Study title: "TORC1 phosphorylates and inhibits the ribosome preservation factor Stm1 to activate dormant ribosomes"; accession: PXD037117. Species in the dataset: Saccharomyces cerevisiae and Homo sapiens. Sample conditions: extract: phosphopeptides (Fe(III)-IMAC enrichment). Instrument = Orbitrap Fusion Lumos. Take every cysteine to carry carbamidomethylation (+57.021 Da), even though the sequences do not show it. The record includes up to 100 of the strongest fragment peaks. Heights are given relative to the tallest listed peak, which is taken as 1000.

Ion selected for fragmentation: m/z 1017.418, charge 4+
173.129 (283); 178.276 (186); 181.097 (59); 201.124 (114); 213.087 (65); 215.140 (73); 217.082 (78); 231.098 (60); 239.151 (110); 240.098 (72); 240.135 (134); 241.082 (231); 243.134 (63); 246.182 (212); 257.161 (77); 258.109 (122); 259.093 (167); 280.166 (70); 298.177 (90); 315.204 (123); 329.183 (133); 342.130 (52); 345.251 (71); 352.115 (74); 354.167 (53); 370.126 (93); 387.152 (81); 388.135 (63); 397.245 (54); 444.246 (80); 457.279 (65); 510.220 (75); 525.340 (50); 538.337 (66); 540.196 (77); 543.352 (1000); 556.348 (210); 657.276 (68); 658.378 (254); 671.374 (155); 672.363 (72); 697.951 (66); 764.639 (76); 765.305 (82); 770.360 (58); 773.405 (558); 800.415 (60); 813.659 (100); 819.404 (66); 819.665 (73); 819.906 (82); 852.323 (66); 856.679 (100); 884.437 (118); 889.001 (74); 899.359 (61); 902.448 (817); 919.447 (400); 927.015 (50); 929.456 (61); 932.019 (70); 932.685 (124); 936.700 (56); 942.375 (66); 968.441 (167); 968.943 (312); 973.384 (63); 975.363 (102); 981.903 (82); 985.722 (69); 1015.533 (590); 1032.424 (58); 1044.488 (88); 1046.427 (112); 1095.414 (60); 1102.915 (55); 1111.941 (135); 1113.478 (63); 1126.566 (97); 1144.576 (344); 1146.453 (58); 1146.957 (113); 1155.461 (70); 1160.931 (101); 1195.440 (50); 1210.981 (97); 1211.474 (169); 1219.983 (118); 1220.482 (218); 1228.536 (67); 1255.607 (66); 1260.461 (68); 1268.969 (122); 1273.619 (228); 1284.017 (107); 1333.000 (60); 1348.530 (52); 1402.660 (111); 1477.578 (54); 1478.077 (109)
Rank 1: SLQKVDEEDS(ph)DEESHHDEMSEQEEELEDDPTVVK
Estimated probability: 0.65
Competing matches: SLQKVDEEDSDEES(ph)HHDEMSEQEEELEDDPTVVK - 0.30
Observed mass: 4065.643 Da
Peak identities, assuming the first: 246.182: y2, 345.251: y3, 173.129: y3(2+), 543.352: y5, 658.378: y6, 773.405: y7, 902.448: y8, 1015.533: y9, 1144.576: y10, 1273.619: y11, 1402.660: y12, 201.124: b2, 329.183: b3, 457.279: b4, 556.348: b5, 671.374: b6, 800.415: b7, 929.456: b8, 1044.488: b9, 1211.474: b10, 973.384: b16(2+), 1095.414: b18(2+), 1160.931: b19(2+), 1268.969: b21(2+), 1333.000: b22(2+), 889.001: b22(3+), 932.019: b23(3+), 215.140: y4-NH3(2+), 525.340: y5-H2O, 884.437: y8-H2O, 1126.566: y10-H2O, 1255.607: y11-H2O, 538.337: b5-H2O, 1228.536: b11-H3PO4, 981.903: b17-H3PO4(2+), 1046.427: b18-H3PO4(2+), 1111.941: b19-H3PO4(2+), 1155.461: b20-H3PO4(2+), 1195.440: b20-H2O(2+), 1219.983: b21-H3PO4(2+), 1260.461: b21-NH3(2+), 1284.017: b22-H3PO4(2+), 1348.530: b23-H3PO4(2+), 1477.578: b25-H3PO4(2+), 213.087: internal DP, 217.082: internal ES, 231.098: internal EE-CO, 240.098: internal EQ-H2O, 241.082: internal EE-H2O, 243.134: internal EL, 257.161: internal QK, 258.109: internal EQ, 259.093: internal EE, 280.166: internal PTV-H2O, 298.177: internal PTV, 370.126: internal EEE-H2O, 387.152: internal EQE, 388.135: internal EEE, 397.245: internal PTVV, 1220.482: b21-H3PO4(2+)+i, 1478.077: b25-H3PO4(2+)+i